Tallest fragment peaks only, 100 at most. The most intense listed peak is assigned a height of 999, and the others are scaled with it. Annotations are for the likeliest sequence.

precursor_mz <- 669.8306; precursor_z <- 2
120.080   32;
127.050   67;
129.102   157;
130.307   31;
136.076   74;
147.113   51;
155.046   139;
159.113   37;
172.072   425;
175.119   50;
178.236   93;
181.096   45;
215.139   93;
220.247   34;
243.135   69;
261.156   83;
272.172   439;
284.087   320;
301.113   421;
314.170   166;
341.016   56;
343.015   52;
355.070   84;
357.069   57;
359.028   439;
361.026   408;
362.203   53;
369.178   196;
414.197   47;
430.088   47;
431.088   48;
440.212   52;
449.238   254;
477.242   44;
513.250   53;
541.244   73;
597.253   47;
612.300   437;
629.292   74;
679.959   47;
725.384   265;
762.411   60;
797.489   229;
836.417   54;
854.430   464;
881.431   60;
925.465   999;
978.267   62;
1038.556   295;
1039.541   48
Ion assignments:
- 147.113: y1
- 261.156: y2
- 362.203: y3
- 449.238: y4
- 612.300: y5
- 725.384: y6
- 854.430: y7
- 925.465: y8
- 1038.556: y9
- 172.072: b2
- 301.113: b3
- 414.197: b4
- 129.102: y1-H2O
- 836.417: y7-H2O
- 155.046: b2-NH3
- 284.087: b3-NH3
- 597.253: b6-NH3
- 215.139: internal EL-CO
- 243.135: internal EL
- 314.170: internal ELA
- 136.076: Y immonium
Top candidate: GNELAEIYSTNK
Certainty: 0.99
Modified residues: none; Chemical formula: C57H91N15O22; Explained intensity: 62%; Bond coverage: 10 of 11; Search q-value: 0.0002; Neutral mass: 1337.647 Da

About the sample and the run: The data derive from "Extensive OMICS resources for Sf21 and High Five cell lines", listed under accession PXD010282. Organisms in this study: Spodoptera frugiperda and Trichoplusia ni. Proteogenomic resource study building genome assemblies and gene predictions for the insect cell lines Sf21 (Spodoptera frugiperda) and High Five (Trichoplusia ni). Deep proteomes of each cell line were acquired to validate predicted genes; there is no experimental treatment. Conditions of this sample: strain: High Five; material: cells; extract: tryptic peptides, high pH reversed-phase prefractionated; method: MaxQuant Andromeda peak list, HCD FTMS. Protease for the digest: trypsin. Peaks come from MaxQuant's processed lists, in which most multiply charged fragments are given as 1+.